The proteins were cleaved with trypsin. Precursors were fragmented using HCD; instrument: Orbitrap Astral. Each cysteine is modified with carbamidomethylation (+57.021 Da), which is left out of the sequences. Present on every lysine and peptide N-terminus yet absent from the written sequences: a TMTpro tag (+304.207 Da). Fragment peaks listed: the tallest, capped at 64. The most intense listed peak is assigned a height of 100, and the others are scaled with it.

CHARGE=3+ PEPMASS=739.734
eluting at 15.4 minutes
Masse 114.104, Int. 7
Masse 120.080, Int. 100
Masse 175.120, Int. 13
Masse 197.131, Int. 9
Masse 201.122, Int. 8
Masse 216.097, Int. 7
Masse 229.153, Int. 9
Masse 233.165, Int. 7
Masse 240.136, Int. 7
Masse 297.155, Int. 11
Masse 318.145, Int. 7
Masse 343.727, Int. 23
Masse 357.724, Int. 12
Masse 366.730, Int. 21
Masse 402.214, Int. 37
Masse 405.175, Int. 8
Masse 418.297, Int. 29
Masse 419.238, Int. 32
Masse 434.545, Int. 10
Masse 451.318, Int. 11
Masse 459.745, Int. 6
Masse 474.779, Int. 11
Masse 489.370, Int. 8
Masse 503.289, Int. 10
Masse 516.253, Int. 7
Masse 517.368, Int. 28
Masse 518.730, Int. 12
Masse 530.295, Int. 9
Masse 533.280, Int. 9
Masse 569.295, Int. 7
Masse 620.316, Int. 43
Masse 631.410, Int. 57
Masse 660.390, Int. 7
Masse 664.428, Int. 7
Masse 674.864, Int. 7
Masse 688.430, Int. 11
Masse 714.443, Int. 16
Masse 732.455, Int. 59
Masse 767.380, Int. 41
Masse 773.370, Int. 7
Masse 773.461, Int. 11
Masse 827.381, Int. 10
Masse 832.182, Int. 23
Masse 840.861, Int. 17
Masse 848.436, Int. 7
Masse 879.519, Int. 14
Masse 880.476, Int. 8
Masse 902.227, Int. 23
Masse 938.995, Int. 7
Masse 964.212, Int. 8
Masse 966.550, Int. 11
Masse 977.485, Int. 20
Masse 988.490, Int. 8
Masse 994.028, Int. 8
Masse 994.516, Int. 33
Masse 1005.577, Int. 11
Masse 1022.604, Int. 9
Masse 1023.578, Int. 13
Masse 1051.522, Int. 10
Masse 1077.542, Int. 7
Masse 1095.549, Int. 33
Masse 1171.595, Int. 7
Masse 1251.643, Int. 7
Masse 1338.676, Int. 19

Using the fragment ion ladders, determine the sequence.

Precursor m/z = 739.734, charge = 3+, neutral mass = 2216.180 Da.

Reading the y ions from the C-terminus, with water plus a proton (19.018) as the start:
y1 175.120: +156.102 = R
y3 419.238: +244.118 = perhaps F + P, or L/I + M (order unknown)
y4 533.280: +114.042 = N
y5 620.316: +87.036 = S
y6 767.380: +147.064 = F
y7 880.476: +113.096 = L/I
y8 994.516: +114.040 = N
y9 1095.549: +101.033 = T
y? 1251.643: +156.094 = perhaps R, or G + V (order unknown)
y? 1338.676: +87.033 = S
From the last y ion to the whole peptide (MH+): 878.51 = a gap, left open

b-ion ladder, read starting at the N-terminus, from a single proton (1.007):
b1 418.297: +417.290 = L/I with the terminal +304.21
b2 517.368: +99.071 = V
b3 631.410: +114.042 = N
b4 732.455: +101.045 = T
b5 879.519: +147.064 = F
b6 966.550: +87.031 = S
b7 1023.578: +57.028 = G

The complement of y 1095.549 lies 99.07 from b 1023.578: V

From these steps alone: LVNTFSGVTNLFSN[244.118 Da]R. Read L as L or I.

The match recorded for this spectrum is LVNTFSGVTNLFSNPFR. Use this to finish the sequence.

- PF: calculated 244.121, observed 244.118
The peptide's calculated mass is 2216.191 Da.

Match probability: 99%
Annotation: 120.080: immonium F, 732.455: b4, 631.410: b3, 620.316: y5, 767.380: y6, 402.214: y3-NH3, 1095.549: y9, 994.516: y8, 419.238: y3, 418.297: b1, 517.368: b2, 977.485: y8-NH3, 1338.676: y12, 714.443: b4-H2O, 879.519: b5, 1023.578: b7, 175.120: y1, 966.550: b6, 1005.577: b7-H2O, 533.280: y4, 880.476: y7, 489.370: a2, 201.122: int. VT, 1077.542: y9-H2O, 216.097: int. NT, 1251.643: y11, 516.253: y4-NH3